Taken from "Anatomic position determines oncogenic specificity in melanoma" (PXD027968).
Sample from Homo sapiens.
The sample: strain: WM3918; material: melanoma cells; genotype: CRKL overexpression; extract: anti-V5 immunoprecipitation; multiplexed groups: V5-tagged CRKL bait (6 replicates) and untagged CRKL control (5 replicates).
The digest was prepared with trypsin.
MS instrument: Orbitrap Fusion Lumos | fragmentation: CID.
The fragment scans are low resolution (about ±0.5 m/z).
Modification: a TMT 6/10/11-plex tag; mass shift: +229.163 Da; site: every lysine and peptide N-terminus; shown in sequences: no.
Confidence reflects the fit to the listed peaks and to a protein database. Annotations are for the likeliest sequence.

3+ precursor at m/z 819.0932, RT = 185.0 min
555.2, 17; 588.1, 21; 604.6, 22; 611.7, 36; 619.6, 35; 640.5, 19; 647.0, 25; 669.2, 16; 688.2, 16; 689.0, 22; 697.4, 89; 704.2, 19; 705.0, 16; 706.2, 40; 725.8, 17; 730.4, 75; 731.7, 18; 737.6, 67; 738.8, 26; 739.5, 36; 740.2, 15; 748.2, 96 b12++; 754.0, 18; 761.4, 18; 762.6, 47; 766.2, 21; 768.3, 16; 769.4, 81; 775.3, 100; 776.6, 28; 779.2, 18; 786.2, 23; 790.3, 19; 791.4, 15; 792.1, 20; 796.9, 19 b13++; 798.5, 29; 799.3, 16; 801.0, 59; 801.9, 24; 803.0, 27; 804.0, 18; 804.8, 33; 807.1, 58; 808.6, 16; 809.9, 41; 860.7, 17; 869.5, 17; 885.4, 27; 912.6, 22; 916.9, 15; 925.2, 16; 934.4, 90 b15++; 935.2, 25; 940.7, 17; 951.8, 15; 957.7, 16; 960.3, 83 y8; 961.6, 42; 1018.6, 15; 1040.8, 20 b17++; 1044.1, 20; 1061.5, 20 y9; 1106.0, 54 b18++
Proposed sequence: GHNGWVTQIATTPQFPDMIL
Estimated probability: 99%
Mods: only the fixed ones; Elemental formula: C109[13C]4H172N27[15N]O31S; Monoisotopic mass: 2454.2569 Da; Mass error: +0.4 ppm; Intensity explained: 19%; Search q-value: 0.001; Protein: Small ribosomal subunit protein RACK1 (RACK1, P63244); Protein's organism: Homo sapiens; Termini: one end was not made by the enzyme